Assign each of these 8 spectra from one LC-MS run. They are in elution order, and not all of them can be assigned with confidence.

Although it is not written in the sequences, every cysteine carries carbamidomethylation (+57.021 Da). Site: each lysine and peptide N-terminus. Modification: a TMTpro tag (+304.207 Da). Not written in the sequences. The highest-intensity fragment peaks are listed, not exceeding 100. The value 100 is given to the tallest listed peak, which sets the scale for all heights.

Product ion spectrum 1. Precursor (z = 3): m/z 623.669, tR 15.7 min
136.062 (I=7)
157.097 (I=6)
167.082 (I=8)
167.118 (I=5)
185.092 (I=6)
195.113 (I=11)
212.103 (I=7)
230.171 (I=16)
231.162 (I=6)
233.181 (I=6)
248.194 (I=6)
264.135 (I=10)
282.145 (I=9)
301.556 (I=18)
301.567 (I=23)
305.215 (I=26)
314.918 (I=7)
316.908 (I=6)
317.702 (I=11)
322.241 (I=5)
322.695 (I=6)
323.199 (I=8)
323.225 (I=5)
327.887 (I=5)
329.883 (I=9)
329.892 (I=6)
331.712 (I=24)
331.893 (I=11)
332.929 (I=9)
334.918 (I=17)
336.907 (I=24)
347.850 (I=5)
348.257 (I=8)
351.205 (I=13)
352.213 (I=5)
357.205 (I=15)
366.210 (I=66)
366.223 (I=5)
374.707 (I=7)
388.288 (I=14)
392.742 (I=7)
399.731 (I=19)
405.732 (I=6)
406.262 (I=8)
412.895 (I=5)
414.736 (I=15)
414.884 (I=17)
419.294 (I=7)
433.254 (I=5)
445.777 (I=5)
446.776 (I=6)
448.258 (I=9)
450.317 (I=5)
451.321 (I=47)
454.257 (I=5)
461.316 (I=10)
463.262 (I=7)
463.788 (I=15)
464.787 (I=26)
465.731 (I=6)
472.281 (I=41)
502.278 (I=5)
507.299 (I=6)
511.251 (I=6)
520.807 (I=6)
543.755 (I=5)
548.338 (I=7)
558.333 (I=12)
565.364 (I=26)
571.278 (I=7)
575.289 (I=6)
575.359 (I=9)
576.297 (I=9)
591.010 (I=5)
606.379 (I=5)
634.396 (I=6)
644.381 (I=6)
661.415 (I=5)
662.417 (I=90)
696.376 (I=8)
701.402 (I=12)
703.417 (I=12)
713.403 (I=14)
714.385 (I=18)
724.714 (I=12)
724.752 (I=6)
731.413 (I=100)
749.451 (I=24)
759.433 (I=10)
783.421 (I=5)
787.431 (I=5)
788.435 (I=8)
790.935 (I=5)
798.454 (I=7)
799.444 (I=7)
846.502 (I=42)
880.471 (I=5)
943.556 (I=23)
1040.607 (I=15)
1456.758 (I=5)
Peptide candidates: {"RNS(+79.97)SPPPSPNK": 0.60, "RNSS(+79.97)PPPSPNK": 0.40}
These differ only in where the modification sits.
Precursor neutral mass: 1867.985 Da
Peaks accounted for, taking the likeliest candidate:
b4-H3PO4	731.41
y3	662.42
b4-H3PO4++	366.21
y1	451.32
y5	846.50
y6++	472.28
y2	565.36
whole tag	305.22
y4	749.45
y3++	331.71
y6	943.56
b5-H3PO4++	414.74
y7	1040.61
b2-NH3	558.33
internal PP	195.11
b1	461.32
internal SPP-H2O	264.14
internal SPP	282.15
b2	575.36
internal SP-H2O	167.08
y3-NH3++	323.20
internal PN	212.10
y2-NH3	548.34
b6-H3PO4++	463.26
internal SP-CO	157.10
internal SP	185.09
b1++	231.16
b3-H3PO4++	322.70
y7++	520.81
b3-H3PO4	644.38
internal PP-CO	167.12
precursor-H3PO4+++	591.01
y4-H2O++	366.22

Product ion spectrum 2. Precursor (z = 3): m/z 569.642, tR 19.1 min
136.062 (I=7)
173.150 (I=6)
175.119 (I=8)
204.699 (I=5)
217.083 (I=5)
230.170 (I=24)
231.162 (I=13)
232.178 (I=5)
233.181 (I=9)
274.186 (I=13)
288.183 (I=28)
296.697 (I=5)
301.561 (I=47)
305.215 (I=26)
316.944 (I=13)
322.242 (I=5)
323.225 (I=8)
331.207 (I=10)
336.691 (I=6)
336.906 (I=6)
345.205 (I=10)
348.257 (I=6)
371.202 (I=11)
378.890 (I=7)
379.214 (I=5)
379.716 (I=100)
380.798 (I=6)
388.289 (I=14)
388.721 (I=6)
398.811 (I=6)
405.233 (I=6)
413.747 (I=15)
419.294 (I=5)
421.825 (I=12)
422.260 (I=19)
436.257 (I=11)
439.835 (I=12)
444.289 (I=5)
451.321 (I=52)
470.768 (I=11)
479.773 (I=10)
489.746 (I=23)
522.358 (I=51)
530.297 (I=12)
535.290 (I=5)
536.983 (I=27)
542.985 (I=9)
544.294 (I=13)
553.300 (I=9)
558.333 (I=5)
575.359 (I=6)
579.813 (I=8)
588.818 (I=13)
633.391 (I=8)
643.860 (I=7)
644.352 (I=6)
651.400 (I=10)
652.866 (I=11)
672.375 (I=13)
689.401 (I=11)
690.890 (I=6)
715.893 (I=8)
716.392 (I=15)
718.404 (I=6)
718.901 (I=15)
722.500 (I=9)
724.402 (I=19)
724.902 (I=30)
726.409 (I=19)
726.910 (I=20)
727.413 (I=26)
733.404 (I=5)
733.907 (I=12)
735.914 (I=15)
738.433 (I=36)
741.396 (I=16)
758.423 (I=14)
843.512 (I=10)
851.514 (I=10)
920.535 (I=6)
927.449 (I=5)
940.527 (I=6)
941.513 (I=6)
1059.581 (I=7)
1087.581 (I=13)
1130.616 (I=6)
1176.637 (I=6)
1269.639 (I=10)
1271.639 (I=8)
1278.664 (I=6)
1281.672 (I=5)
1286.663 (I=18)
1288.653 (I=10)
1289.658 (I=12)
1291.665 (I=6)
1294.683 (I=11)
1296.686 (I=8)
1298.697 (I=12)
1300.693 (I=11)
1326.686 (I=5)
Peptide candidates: {"RNNS(+79.97)ISEAK": 0.99}
Modifications: phosphorylation on S4 | Cleavages seen: 8 of 8 | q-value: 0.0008 | Precursor neutral mass: 1705.904 Da
Peaks accounted for:
b4-H3PO4++	379.72
y1	451.32
y2	522.36
y4	738.43
b2++	288.18
precursor-H3PO4+++	536.98
whole tag	305.22
b4-H3PO4	758.42
b3-NH3	672.38
b7-H3PO4	1087.58
b1++	231.16
b7-H3PO4++	544.29
b5-H3PO4++	436.26
b3	689.40
y5	851.51
b6-H3PO4++	479.77
y3	651.40
b3++	345.21
y3-H2O	633.39
b8-H3PO4++	579.81
b2	575.36
b3-NH3++	336.69
y6-H3PO4	920.54
b2-NH3	558.33

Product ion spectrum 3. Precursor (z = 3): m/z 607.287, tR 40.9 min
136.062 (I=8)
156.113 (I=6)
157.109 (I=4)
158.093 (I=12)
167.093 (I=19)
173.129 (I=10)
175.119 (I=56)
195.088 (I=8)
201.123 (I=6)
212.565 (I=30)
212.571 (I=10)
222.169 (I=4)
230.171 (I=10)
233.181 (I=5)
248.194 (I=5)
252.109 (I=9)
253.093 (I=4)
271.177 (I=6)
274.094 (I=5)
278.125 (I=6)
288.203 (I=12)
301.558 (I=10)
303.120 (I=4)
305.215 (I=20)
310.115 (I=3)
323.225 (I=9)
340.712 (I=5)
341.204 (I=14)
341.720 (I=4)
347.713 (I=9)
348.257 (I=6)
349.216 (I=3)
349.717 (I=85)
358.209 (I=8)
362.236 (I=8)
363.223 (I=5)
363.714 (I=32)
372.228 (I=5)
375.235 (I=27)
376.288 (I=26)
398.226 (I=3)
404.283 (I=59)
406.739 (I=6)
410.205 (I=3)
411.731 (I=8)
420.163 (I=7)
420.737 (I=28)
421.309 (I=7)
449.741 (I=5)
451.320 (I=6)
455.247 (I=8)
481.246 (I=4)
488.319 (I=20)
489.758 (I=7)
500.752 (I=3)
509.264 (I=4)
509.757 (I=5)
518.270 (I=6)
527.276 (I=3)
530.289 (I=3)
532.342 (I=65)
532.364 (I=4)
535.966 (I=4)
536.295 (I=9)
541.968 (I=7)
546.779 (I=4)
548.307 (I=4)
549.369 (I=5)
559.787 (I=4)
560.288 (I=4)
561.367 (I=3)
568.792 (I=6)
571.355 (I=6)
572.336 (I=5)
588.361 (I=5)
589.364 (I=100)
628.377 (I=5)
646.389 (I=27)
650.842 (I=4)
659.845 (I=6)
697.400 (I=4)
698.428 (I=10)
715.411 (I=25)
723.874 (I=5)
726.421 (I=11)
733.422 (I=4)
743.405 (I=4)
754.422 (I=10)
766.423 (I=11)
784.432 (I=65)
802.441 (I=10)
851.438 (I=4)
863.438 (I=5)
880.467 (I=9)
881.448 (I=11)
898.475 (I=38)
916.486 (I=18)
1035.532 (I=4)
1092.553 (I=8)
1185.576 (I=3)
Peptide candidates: {"VQGHNS(+79.97)SGT(+79.97)LSIR": 0.95, "VQGHNS(+79.97)S(+79.97)GTLSIR": 0.05}
These differ only in where the modification sits.
Modifications: phosphorylation on S6 and phosphorylation on T9 | Cleavages seen: 9 of 12 | Precursor neutral mass: 1818.839 Da
Peaks accounted for, taking the likeliest candidate:
b3	589.36
b2	532.34
b1	404.28
y1	175.12
b4++	363.71
b5++	420.74
y3	375.24
a1	376.29
y7-H3PO4	715.41
whole tag	305.22
y4	488.32
internal GH-CO	167.09
y1-NH3	158.09
y2	288.20
b4	726.42
internal LS-CO	173.13
a4	698.43
internal HN	252.11
internal GH	195.09
b5-H2O++	411.73
y3-NH3	358.21
b6-H3PO4++	455.25
b3-H2O	571.36
internal LS	201.12
y2-NH3	271.18
y6-H3PO4	628.38
b3-NH3	572.34
y1-H2O	157.11
b8-H3PO4++	527.28
a3	561.37

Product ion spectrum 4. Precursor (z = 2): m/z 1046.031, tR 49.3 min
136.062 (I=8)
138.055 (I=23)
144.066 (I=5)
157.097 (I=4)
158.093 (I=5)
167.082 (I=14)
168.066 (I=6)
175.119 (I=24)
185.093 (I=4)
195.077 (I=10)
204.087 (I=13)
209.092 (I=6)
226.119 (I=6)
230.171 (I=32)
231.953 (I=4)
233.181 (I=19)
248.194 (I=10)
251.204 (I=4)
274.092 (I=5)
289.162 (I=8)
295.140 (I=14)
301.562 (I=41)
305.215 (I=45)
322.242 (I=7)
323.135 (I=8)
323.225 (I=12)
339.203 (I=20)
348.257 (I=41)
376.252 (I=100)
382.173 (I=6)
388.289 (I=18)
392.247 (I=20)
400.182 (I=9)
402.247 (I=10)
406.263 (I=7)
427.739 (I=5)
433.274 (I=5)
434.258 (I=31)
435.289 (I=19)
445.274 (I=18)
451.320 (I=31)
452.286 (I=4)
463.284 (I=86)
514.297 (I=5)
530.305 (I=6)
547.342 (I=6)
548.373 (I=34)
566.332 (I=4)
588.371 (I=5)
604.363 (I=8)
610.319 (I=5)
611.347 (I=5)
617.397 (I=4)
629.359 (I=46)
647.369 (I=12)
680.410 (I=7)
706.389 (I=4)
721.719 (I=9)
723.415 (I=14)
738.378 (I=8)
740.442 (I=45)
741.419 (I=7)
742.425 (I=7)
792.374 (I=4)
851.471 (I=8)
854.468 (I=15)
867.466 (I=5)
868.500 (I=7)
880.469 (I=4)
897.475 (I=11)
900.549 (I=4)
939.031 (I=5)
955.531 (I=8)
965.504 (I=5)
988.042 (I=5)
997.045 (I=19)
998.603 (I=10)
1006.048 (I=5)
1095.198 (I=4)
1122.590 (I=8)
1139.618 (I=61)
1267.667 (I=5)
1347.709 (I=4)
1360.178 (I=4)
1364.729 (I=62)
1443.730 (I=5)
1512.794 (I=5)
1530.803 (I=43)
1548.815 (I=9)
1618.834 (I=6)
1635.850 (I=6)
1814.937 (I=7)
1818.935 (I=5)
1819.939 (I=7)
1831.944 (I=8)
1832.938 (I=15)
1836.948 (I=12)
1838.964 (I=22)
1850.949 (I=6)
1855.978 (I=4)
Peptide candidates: {"ASPS(+79.97)PQPSSQPLQINR": 0.99}
Modifications: phosphorylation on S4 | Cleavages seen: 12 of 15 | Precursor neutral mass: 2090.047 Da
Peaks accounted for:
b1	376.25
b2	463.28
y12	1364.73
y10	1139.62
b4-H3PO4	629.36
whole tag	305.22
y6	740.44
y14-H3PO4	1530.80
a1	348.26
y1	175.12
internal QPL	339.20
precursor-H3PO4++	997.05
a2	435.29
b2-H2O	445.27
b6-H3PO4	854.47
internal SP-H2O	167.08
y6-NH3	723.42
y3	402.25
internal QPSS	400.18
y2	289.16
y10-NH3	1122.59
y7-NH3	851.47
y8	955.53
y7	868.50
y4	530.31
internal PQ	226.12
internal PSSQPL	610.32
y1-NH3	158.09
y11	1267.67
y12-NH3	1347.71
internal PLQIN	566.33
internal SP-CO	157.10
internal PLQI	452.29
internal SP	185.09

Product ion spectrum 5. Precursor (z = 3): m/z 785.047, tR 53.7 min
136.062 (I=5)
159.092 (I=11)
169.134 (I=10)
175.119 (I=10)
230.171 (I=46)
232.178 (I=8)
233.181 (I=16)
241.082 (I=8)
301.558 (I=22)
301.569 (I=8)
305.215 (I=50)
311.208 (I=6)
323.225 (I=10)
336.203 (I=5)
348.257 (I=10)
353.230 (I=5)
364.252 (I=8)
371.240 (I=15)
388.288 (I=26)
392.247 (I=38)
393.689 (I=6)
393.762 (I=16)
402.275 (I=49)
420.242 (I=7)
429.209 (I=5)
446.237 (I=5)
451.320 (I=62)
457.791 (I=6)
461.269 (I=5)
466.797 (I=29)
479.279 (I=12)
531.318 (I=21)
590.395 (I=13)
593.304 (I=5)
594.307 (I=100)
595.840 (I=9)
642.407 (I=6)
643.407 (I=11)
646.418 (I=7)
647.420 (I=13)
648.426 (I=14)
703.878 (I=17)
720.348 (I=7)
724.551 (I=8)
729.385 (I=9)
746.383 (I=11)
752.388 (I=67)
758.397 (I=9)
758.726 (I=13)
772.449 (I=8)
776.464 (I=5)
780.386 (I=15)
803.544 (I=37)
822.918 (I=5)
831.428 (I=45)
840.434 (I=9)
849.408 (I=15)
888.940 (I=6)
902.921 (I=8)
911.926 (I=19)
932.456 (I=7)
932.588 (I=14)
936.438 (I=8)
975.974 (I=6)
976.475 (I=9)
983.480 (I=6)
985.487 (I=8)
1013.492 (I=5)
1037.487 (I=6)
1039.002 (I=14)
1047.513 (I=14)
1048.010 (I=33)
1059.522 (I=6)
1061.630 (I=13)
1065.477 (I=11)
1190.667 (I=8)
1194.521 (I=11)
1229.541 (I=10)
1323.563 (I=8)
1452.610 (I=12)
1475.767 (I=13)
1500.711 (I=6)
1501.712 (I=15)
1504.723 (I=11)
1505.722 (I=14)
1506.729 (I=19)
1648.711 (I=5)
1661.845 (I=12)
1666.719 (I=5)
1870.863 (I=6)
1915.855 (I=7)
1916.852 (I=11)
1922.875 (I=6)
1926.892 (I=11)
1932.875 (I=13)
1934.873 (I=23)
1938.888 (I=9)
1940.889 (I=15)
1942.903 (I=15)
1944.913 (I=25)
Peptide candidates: {"SSDWS(+79.97)SEEEEPVRK": 0.95}
Modifications: phosphorylation on S5 | Cleavages seen: 10 of 13 | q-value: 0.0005 | Precursor neutral mass: 2352.119 Da
Peaks accounted for:
b3	594.31
precursor-H3PO4+++	752.39
y1	451.32
whole tag	305.22
y4++	402.28
y11-H3PO4++	831.43
b1	392.25
y4	803.54
y5++	466.80
y6++	531.32
y9++	703.88
y4-NH3++	393.76
b4	780.39
b5-H3PO4	849.41
y5	932.59
y2-NH3	590.40
y10-H3PO4	1475.77
y6	1061.63
b2	479.28
b10-H3PO4	1452.61
y11-H3PO4	1661.85
W immonium	159.09
b8-H3PO4	1194.52
b7-H3PO4	1065.48
y7++	595.84
b6-H3PO4	936.44
b9-H3PO4	1323.56
a1	364.25
y7	1190.67
b13-H3PO4++	902.92
y13-H3PO4++	932.46
y5-H2O++	457.79
y12-H3PO4++	888.94
internal PVR	353.23
b2-H2O	461.27

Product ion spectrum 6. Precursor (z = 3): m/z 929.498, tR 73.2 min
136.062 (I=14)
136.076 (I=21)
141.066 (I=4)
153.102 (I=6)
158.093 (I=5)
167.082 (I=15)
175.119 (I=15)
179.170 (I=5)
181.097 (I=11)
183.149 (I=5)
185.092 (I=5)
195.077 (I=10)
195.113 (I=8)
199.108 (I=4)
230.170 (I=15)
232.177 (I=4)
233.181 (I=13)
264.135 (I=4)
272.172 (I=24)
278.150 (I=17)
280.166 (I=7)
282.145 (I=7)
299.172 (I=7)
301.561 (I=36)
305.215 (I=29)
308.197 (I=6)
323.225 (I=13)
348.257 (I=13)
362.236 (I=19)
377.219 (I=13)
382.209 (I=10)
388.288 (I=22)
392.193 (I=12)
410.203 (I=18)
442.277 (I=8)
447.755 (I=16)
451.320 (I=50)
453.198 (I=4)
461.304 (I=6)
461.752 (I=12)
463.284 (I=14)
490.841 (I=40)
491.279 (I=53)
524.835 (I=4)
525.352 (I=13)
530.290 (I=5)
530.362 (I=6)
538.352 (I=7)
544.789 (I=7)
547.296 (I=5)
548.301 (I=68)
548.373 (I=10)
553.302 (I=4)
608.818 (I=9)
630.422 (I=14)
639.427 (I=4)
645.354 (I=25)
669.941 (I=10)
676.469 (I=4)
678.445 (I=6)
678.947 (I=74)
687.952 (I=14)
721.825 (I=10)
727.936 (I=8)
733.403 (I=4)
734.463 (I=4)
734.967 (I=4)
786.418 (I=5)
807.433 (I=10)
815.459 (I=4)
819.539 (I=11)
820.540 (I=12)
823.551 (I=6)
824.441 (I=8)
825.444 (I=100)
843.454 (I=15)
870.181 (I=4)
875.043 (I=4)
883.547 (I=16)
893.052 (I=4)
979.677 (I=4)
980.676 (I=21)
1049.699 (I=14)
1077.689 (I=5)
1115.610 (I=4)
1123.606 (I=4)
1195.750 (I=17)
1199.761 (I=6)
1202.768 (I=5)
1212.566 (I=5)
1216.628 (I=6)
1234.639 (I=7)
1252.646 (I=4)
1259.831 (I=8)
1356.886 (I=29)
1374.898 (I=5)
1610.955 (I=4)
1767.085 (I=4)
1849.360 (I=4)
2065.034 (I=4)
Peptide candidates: {"GEGPPT(+79.97)PPSQPPLS(+79.97)PKK": 0.95}
Modifications: phosphorylation on T6 and phosphorylation on S14 | Cleavages seen: 7 of 16 | Precursor neutral mass: 2785.472 Da
Peaks accounted for:
b6-H3PO4	825.44
y7-H3PO4++	678.95
b3	548.30
b2	491.28
y1	451.32
y3++	490.84
y7-H3PO4	1356.89
whole tag	305.22
b4	645.35
y3	980.68
b1	362.24
internal PPSQ	410.20
y11-H3PO4++	883.55
internal PS-H2O	167.08
y6-H3PO4++	630.42
a2	463.28
y4-H3PO4	1049.70
y4-H3PO4++	525.35
y6-H3PO4	1259.83
y7++	727.94
internal PP	195.11
b10-H3PO4	1234.64
internal PPS	282.15
internal PK	530.36
internal PPL	308.20
internal PS	185.09
b3-H2O	530.29
internal PPS-H2O	264.14

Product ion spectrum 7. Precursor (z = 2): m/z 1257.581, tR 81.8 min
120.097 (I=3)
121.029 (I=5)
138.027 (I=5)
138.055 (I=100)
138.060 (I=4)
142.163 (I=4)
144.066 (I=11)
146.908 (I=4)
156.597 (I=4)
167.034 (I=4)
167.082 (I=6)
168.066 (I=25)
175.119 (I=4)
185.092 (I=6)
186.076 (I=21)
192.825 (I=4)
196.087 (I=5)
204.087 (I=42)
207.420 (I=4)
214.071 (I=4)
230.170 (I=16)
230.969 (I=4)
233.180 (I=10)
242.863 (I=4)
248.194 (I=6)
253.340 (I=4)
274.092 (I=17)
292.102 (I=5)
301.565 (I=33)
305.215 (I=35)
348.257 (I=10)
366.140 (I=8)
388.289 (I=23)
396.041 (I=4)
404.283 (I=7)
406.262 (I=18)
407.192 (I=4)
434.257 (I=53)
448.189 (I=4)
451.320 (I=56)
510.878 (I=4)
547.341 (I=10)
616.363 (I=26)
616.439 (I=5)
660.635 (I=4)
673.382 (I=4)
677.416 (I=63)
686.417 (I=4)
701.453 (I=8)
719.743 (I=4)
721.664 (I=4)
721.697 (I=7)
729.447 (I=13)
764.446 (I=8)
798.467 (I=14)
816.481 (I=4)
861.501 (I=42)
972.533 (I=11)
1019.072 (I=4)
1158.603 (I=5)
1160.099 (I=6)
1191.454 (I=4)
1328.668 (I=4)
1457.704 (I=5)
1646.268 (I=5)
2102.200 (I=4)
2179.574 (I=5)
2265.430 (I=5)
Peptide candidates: {"ELS(+79.97)LST(+79.97)EEGNEPSPEK": 0.70, "ELSLS(+79.97)T(+79.97)EEGNEPSPEK": 0.20}
These differ only in where the modification sits.
Precursor neutral mass: 2513.147 Da
Peaks accounted for, taking the likeliest candidate:
y3	677.42
y1	451.32
b1	434.26
y5	861.50
whole tag	305.22
b3-H3PO4	616.36
a1	406.26
b4-H3PO4	729.45
y6-H2O	972.53
b2	547.34
y4	764.45
b5-H3PO4	816.48

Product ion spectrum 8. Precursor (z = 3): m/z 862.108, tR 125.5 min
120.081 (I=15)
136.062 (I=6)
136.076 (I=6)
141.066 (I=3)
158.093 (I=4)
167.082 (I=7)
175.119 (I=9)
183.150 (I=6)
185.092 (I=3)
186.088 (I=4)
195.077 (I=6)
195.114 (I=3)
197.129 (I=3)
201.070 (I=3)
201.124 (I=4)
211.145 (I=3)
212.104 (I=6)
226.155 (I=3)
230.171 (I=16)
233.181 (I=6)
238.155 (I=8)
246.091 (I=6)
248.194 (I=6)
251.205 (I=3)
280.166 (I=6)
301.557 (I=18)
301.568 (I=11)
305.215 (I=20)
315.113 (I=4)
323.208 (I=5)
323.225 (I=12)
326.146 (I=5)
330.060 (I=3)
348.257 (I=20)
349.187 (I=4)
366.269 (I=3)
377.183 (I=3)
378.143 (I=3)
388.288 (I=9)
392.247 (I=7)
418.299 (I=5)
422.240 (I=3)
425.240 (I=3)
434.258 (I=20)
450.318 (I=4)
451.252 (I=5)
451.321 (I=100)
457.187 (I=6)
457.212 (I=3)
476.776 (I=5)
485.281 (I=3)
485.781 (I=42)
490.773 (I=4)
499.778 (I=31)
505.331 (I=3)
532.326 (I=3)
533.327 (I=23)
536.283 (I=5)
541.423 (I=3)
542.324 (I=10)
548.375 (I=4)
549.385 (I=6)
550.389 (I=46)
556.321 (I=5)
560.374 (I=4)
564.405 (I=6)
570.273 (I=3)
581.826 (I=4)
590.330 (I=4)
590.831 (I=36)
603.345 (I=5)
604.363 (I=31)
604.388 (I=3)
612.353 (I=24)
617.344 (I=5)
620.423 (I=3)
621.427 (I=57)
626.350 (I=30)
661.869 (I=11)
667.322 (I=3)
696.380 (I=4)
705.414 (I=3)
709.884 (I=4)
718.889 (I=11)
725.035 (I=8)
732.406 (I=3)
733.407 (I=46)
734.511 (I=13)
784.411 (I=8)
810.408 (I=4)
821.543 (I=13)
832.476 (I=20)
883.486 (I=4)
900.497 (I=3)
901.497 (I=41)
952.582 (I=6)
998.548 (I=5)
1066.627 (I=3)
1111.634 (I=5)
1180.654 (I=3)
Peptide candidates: {"EVAEVS(+79.97)PLS(+79.97)AANMSIAVK": 0.99}
Modifications: phosphorylation on S6 and phosphorylation on S9 | Cleavages seen: 12 of 17 | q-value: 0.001 | Precursor neutral mass: 2583.302 Da
Peaks accounted for:
y1	451.32
y3	621.43
y2	550.39
b4	733.41
b6-H3PO4	901.50
b3	604.36
b2	533.33
b1	434.26
b5	832.48
whole tag	305.22
y5	821.54
y4	734.51
y12-H2O++	784.41
internal PL-CO	183.15
internal NM	246.09
y6	952.58
b7-H3PO4	998.55
b8-H3PO4	1111.63
internal AN-CO	158.09
internal SI	201.12
internal AN	186.09
a4	705.41
internal PL	211.15
a2	505.33
internal S(+79.97)PL	378.14
y7	1066.63

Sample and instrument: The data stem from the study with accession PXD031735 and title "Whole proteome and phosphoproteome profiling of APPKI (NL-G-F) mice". The sample is from Mus musculus. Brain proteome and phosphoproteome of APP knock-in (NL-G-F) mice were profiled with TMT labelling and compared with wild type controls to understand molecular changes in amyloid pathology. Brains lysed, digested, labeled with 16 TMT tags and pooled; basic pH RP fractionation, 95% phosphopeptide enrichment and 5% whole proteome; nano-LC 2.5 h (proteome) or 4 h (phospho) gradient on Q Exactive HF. The sample: material: brain. Digest: trypsin. Run on Q Exactive HF, fragmented with HCD.